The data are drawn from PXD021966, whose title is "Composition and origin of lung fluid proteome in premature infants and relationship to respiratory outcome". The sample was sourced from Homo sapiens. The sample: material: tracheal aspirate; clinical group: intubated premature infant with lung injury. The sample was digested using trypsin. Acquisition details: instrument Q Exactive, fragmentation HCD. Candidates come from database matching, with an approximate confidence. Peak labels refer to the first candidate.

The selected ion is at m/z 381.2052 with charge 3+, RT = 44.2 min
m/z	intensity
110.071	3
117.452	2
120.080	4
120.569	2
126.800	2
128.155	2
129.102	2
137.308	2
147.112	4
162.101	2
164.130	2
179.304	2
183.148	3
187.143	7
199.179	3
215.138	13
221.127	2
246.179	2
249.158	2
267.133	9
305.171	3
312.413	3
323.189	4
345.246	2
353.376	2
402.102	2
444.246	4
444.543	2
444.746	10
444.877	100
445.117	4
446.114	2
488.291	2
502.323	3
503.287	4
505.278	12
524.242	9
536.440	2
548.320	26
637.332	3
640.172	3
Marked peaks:
- 147.112: y1
- 246.179: y2
- 345.246: y3
- 505.278: y4
- 524.242: b5
- 637.332: b6
- 129.102: y1-H2O
- 110.071: imm(H)
Likeliest peptide: SLHDALC[Carbamidomethyl]VVK
ID confidence: 80%
Measured neutral mass: 1140.594 Da